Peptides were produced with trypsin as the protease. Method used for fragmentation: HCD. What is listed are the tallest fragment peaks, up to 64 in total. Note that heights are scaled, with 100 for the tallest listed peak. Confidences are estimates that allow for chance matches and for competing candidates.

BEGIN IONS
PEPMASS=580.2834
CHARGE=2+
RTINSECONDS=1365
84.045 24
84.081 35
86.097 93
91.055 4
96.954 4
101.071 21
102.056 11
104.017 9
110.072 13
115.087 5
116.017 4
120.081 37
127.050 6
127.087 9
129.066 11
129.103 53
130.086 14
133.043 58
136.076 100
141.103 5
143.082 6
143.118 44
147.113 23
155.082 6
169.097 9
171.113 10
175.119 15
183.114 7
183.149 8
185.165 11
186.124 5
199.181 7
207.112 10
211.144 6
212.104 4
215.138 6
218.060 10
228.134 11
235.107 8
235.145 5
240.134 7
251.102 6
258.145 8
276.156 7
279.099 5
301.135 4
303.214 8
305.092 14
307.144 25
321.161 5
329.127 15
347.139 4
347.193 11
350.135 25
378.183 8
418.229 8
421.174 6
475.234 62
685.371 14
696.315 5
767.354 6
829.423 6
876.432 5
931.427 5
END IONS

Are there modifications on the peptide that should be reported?
Yes, the following: carbamidomethylation on C3 and carbamidomethylation on C10.

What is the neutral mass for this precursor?
The neutral mass is 1158.552 Da, from (m/z − 1.00728) × 2.

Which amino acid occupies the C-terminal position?
Lysine, i.e. K.

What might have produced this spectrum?
GLC[Carbamidomethyl]GSPLPAC[Carbamidomethyl]K - almost certain

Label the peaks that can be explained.
147.113 y1; 307.144 y2; 378.183 y3; 475.234 y4; 685.371 y6; 829.423 y8; 171.113 b2; 129.103 y1-H2O; 130.086 y1-NH3; 143.118 a2; 305.092 internal C[Carbamidomethyl]GS; 329.127 internal PAC[Carbamidomethyl]; 84.081 immonium K-NH3; 86.097 immonium L/I; 133.043 immonium C(cam)
Probable co-eluting peptide: AGVYADYAAEK (2+, m/z 579.28): 129.066 b2; 228.134 b3; 276.156 y2; 347.193 y3; 418.229 y4; 767.354 y7